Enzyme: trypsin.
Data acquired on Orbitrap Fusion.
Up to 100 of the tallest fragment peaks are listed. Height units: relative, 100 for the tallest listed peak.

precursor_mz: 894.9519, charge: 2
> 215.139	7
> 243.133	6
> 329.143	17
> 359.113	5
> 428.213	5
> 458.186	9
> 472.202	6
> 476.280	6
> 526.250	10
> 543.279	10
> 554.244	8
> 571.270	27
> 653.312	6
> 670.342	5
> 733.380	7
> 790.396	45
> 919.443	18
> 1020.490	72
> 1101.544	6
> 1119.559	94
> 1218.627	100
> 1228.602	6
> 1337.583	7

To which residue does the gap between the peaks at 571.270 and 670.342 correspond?
The gap amounts to 99.072; the matching residue is valine (V) at residue mass 99.068.

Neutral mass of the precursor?
It comes to 1787.889 Da, via (m/z − 1.00728) × 2.

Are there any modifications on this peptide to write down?
The answer is no.

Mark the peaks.
| m/z | ion |
|---|---|
| 215.139 | a2 |
| 243.133 | b2 |
| 329.143 | internal DNV |
| 428.213 | internal DNVV |
| 458.186 | internal EDNV |
| 472.202 | b4 |
| 476.280 | y4 |
| 554.244 | b5-NH3 |
| 571.270 | b5 |
| 653.312 | b6-NH3 |
| 670.342 | b6 |
| 733.380 | y7 |
| 790.396 | y8 |
| 919.443 | y9 |
| 1020.490 | y10 |
| 1101.544 | y11-H2O |
| 1119.559 | y11 |
| 1218.627 | y12 |

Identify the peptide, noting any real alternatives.
LEDNVVVTEGGAESLTR, firm, 99%

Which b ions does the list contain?
b2, b4, b5 and b6.

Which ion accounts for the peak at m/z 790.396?
You are looking at y8 at m/z 790.396, which corresponds to the last 8 residues (GGAESLTR), charge 1+.